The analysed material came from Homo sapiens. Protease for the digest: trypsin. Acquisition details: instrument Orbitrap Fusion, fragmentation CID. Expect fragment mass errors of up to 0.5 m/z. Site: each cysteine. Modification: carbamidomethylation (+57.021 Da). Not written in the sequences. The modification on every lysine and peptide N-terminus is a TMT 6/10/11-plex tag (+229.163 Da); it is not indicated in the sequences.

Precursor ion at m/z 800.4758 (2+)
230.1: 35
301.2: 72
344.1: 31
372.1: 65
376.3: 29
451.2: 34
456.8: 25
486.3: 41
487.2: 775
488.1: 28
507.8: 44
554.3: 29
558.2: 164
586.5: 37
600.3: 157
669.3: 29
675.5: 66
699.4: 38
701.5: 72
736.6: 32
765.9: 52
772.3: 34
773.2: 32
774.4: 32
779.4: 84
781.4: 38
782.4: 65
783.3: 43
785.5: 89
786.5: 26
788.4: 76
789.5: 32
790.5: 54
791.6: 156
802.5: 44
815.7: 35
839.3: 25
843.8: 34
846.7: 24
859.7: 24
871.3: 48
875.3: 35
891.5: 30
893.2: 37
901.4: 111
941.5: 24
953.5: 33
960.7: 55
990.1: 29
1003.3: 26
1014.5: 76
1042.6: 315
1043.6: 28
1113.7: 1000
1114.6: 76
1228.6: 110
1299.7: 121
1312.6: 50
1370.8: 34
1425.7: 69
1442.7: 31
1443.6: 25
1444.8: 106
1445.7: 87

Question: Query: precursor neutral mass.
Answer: First m/z − 1.00728, then × 2: 1598.937 Da.

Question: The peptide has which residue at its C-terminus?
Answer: Residue: arginine (R).

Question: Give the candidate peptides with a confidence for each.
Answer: AADAPFVINAIIR
Certainty: 99%
Lower-ranked matches: none found

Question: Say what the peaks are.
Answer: 1113.7 -> y10 | 487.2 -> b3 | 1042.6 -> y9 | 558.2 -> b4 | 791.6 -> precursor-H2O 2+ | 1299.7 -> y12 | 901.4 -> b7 | 1228.6 -> y11 | 1014.5 -> b8 | 1114.6 -> y10 isotope | 301.2 -> b1 | 1425.7 -> b12 | 372.1 -> b2 | 1312.6 -> b11 | 781.4 -> y7-NH3 | 699.4 -> y6 | 344.1 -> a2 | 1043.6 -> y9 isotope | 488.1 -> b3 isotope

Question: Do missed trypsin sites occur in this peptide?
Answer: None were missed.

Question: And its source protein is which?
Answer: Transmembrane protein 231 (TMEM231, Q9H6L2), residues 238 to 250.

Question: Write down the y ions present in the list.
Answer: y6, y9, y10, y11 and y12.

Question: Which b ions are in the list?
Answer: b1, b2, b3, b4, b7, b8, b11 and b12.